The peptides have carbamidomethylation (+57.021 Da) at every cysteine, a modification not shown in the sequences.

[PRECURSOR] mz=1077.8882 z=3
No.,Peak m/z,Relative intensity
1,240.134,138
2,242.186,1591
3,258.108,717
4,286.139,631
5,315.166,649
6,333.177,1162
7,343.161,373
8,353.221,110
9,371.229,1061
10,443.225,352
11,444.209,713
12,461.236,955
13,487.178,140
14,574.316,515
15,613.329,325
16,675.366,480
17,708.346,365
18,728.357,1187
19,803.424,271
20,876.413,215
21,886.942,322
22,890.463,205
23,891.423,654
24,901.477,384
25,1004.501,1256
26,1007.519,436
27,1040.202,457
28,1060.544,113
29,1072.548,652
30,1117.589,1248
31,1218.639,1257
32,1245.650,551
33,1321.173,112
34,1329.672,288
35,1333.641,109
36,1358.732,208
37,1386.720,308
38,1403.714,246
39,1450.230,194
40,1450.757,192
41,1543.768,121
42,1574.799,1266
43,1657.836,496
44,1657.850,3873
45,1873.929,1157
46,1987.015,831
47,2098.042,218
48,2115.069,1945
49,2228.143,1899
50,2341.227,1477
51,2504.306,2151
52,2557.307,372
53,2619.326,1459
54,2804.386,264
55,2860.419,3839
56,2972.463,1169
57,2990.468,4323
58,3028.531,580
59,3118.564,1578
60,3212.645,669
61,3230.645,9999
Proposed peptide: IKEGGQDYLIQITDARPDTGGLSGATLQEGK
Posterior probability: 0.99
Modifications: none
Calculated mass: 3230.6419 Da
Matched intensity: 69%
Bonds covered: 24 of 30
From protein: Deoxyhypusine synthase (dys1, A0A060HMS3)
Position in protein: 337-367
Fragment annotation:
- 333.177: y3
- 461.236: y4
- 574.316: y5
- 675.366: y6
- 803.424: y8
- 890.463: y9
- 1218.639: y13
- 1333.641: y14
- 1657.850: y17
- 886.942: y18^2
- 1873.929: y19
- 1987.015: y20
- 2228.143: y22
- 2341.227: y23
- 2504.306: y24
- 2619.326: y25
- 2804.386: y27
- 2990.468: y29
- 3118.564: y30
- 242.186: b2
- 371.229: b3
- 613.329: b6
- 728.357: b7
- 891.423: b8
- 1004.501: b9
- 1117.589: b10
- 1245.650: b11
- 1358.732: b12
- 1574.799: b14
- 901.477: b16^2
- 1007.519: b18^2
- 2115.069: b19
- 2557.307: b25
- 1329.672: b26^2
- 1450.230: b28^2
- 3028.531: b29
- 315.166: y3-18
- 443.225: y4-18
- 444.209: y4-17
- 2972.463: y29-18
- 353.221: b3-18
- 2098.042: b19-17
- 1321.173: b26-17^2
- 258.108: int(QE)

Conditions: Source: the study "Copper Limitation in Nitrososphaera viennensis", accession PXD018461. The sample material stems from Nitrososphaera viennensis EN76. Recorded for this sample: strain: EN76; material: cells; treatment: copper limitation (TETA chelator); time: 13 days; extract: TRIzol protein extract. Enzyme: trypsin. Measurements were performed with Q Exactive Plus as the instrument. Peaks come from MaxQuant's processed lists, in which most multiply charged fragments are given as 1+.